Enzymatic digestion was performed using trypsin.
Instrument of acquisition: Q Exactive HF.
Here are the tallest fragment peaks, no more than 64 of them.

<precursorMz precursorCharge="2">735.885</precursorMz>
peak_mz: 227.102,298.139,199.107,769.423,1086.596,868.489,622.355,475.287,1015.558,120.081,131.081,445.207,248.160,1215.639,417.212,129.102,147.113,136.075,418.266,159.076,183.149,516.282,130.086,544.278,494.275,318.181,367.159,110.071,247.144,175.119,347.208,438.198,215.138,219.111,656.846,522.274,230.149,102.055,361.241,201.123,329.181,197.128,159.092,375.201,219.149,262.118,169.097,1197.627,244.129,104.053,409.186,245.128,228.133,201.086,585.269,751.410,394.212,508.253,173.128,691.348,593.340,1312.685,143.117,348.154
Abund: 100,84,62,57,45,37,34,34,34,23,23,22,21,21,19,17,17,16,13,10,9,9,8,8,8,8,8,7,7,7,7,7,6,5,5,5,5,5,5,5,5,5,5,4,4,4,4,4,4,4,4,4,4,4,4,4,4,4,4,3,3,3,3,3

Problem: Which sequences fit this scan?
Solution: SAPEAFVFFGGLTK (0.99)

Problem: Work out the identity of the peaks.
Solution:
102.06	imm E
120.08	imm F
129.10	y1-H2O
130.09	y1-NH3
131.08	a2
147.11	y1
159.08	b2
169.10	int. AP
197.13	int. LT-H2O
199.11	int. PE-CO
201.09	int. EA
215.14	int. LT
219.11	int. AF
219.15	int. FV-CO
227.10	int. PE
228.13	a3
230.15	y2-H2O
247.14	int. FV
248.16	y2
262.12	int. FGG
298.14	int. APE
318.18	int. AFV
329.18	int. GGLT
348.15	int. EAF
361.24	y3
367.16	b4-H2O
375.20	int. FGGL
394.21	int. FVF
409.19	int. FFGG
418.27	y4
438.20	b5-H2O
445.21	int. PEAF
475.29	y5
544.28	int. PEAFV
585.27	b6-H2O
622.36	y6
656.85	y12^2
691.35	int. PEAFVF
751.41	y7-H2O
769.42	y7
868.49	y8
1015.56	y9
1086.60	y10
1197.63	y11-H2O
1215.64	y11
1312.69	y12

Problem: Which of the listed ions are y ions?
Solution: y1, y2, y3, y4, y5, y6, y7, y8, y9, y10, y11 and y12.

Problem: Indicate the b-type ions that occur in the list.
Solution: b2.

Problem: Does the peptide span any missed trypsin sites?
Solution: Zero.